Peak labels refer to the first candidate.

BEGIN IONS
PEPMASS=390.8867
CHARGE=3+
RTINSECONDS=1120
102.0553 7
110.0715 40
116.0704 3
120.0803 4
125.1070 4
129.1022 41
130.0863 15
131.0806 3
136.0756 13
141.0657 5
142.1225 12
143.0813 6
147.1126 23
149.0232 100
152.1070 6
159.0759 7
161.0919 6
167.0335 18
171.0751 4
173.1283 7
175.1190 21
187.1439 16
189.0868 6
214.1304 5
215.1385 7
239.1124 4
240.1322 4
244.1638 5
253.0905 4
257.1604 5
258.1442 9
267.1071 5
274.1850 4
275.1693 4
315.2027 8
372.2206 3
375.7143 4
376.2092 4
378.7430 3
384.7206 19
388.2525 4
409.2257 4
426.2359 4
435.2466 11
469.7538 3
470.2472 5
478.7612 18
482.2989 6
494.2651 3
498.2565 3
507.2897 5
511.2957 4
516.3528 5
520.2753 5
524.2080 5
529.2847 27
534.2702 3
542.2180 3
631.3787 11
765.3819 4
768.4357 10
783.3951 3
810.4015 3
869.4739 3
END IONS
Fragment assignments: 147.1126 (y1 +K), 275.1693 (y2 +Q), 388.2525 (y3 +L), 516.3528 (y4 +K), 631.3787 (y5 +D), 768.4357 (y6 +H), 384.7206 (y6^2), 869.4739 (y7 +T), 435.2466 (y7^2), 478.7612 (y8^2 +S), 529.2847 (y9^2 +T), 215.1385 (b2 +LT), 783.3951 (b7), 129.1022 (y1-18), 130.0863 (y1-17), 257.1604 (y2-18), 258.1442 (y2-17), 375.7143 (y6-18^2), 376.2092 (y6-17^2), 426.2359 (y7-18^2), 469.7538 (y8-18^2), 470.2472 (y8-17^2), 520.2753 (y9-18^2), 765.3819 (b7-18), 187.1439 (a2), 161.0919 (internal TS-28), 171.0751 (internal TS-18), 189.0868 (internal TS), 239.1124 (internal TH), 253.0905 (internal HD), 110.0715 (Imm-H)
Proposed peptides: {"LTSTHDKLQK": "almost certain"}
Modified residues: none
Calculated monoisotopic mass: 1169.6404 Da
Matched intensity: 53%
Backbone bonds with an ion: 9 of 9
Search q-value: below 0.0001
Protein: Dedicator of cytokinesis protein 8 (Dock8, Q8C147)
Position in protein: 1769-1778

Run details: The biological material was derived from Mus musculus. Recorded for this sample: genotype: wild type; material: spleen; extract: integral membrane fraction (carbonate-extracted); time: adult. The digest was prepared with trypsin.